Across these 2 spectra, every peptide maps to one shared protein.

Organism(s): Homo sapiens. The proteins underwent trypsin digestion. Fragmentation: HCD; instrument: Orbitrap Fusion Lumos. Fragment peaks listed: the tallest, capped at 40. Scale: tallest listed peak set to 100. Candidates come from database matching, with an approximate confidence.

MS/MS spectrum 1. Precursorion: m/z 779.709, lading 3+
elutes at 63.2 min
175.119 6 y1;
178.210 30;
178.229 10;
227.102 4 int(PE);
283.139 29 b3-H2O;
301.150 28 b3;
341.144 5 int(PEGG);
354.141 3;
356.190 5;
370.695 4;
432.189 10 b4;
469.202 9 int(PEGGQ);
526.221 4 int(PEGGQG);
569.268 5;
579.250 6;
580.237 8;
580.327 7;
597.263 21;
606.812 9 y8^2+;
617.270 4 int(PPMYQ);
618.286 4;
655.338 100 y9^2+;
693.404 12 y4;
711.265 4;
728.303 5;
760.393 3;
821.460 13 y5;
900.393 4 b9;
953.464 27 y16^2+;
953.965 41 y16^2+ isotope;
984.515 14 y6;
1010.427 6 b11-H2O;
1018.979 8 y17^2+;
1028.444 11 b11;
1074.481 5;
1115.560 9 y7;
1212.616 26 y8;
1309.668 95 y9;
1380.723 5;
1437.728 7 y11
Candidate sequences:
1. ATQMPEGGQGAPPMYQLYK[GG]R, probability 99%

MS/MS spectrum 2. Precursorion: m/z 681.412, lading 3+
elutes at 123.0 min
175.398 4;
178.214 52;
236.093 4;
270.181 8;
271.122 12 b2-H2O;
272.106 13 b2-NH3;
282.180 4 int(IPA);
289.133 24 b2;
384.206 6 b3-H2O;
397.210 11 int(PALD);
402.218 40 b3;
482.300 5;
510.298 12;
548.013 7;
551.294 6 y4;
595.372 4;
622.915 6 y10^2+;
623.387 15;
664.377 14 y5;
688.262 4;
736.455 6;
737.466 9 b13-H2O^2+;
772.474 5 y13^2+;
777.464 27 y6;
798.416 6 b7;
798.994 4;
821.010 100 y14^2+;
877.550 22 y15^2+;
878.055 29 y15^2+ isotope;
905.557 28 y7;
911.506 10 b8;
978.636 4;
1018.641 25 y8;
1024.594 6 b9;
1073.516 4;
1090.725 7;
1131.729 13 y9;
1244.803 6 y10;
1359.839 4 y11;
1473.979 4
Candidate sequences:
1. C[Carbamidomethyl]KIPALDLLIKLLQTFR, probability 99%

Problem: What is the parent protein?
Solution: DNA-dependent protein kinase catalytic subunit (PRKDC, P78527).